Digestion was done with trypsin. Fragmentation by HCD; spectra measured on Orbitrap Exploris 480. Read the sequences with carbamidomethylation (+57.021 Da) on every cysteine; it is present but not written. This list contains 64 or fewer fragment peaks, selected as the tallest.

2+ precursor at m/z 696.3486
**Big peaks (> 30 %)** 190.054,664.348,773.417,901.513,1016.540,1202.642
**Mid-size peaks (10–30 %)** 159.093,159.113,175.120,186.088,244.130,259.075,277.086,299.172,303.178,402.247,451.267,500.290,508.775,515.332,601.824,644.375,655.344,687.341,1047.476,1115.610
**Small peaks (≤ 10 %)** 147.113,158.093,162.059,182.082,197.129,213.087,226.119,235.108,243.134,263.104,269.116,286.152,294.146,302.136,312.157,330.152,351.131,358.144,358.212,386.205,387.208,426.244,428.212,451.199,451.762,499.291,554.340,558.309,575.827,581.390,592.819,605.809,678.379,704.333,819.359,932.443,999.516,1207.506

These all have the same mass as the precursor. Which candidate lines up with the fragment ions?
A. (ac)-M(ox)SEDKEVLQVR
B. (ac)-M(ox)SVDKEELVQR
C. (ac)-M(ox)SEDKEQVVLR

Pick B, (ac)-M(ox)SVDKEELVQR. b and y ions that find a matching peak: 9 for A, 16 for B and 7 for C.

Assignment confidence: 0.99
Peak assignments:
  664.35 precursor-CH4SO++
  1016.54 y8
  773.42 y6
  190.05 b1
  901.51 y7
  1202.64 y10
  175.12 y1
  644.38 y5
  601.82 y10++
  277.09 b2
  259.08 b2-H2O
  515.33 y4
  508.78 y8++
  402.25 y3
  1115.61 y9
  244.13 internal-DK
  303.18 y2
  687.34 precursor-H2O++
  213.09 b2-CH4SO
  158.09 y1-NH3
  387.21 y6++
  358.14 b3-H2O
  558.31 y9++
  312.16 b3-CH4SO
  302.14 internal-SVD
  286.15 y2-NH3
  999.52 y8-NH3
  243.13 internal-EL
  592.82 y10-H2O++
  162.06 a1
Another precursor seems to contribute: WCDLDAQTNDR, charge 2, m/z 697.30; its peaks: y6 704.33, y7 819.36, y8 932.44, y9 1047.48, y10 1207.51